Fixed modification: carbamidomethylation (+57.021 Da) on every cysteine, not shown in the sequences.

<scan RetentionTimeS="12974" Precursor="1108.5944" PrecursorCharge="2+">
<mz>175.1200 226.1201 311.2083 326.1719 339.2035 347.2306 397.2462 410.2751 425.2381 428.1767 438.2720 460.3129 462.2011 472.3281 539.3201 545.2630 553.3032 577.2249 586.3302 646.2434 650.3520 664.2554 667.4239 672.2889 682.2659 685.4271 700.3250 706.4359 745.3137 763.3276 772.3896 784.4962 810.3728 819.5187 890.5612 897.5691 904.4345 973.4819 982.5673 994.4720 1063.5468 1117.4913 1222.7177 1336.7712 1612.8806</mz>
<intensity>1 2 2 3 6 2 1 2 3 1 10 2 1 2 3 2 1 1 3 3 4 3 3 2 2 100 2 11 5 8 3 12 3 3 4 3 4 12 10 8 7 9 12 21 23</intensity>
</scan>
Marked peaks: 685.43 (y7), 1336.77 (y13), 784.50 (y8), 1222.72 (y12), 438.27 (internal PGAIV), 763.33 (b8-H2O), 339.20 (internal PGAI), 664.26 (b7-H2O), 425.24 (internal PDIV), 667.42 (y7-H2O), 897.57 (y9), 326.17 (internal IPD), 539.32 (internal PGAIVT), 682.27 (b7), 460.31 (y4), 347.23 (y3), 226.12 (internal PGA), 577.22 (b6-H2O)
Hits: {"AYTSDGSVVNIPDIVPGAIVTK": "90%"}
PTMs: none; Elemental formula: C99H162N24O33; Mass error: +0.3 ppm; Matched intensity: 60%; Bond coverage: 8 of 21; Protein match: Uncharacterized protein (BN1205_083740, B9PTK4); Residues: 93-114; Species: Toxoplasma gondii; Neutral mass: 2215.174 Da; Order taken from the database: A1-S7, I11-D13, P16-A18, V20-K22

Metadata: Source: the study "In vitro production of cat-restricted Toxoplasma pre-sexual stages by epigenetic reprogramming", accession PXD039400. Species listed for the study: Homo sapiens and Toxoplasma gondii RH. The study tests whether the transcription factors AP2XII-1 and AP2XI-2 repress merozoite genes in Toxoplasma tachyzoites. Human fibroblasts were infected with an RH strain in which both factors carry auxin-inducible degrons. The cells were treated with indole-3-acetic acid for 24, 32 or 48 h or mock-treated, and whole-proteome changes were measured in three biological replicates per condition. The sample: strain: RH AP2XII-1 mAID / AP2XI-2 mAID; material: infected human foreskin fibroblast cells; genotype: AP2XII-1 and AP2XI-2 conditional double knockdown (auxin-inducible degron); treatment: indole-3-acetic acid (AP2 depletion); time: 48 h; medium: DMEM with 10% fetal bovine serum. The sample was digested using trypsin. Instrument used: Q Exactive HF.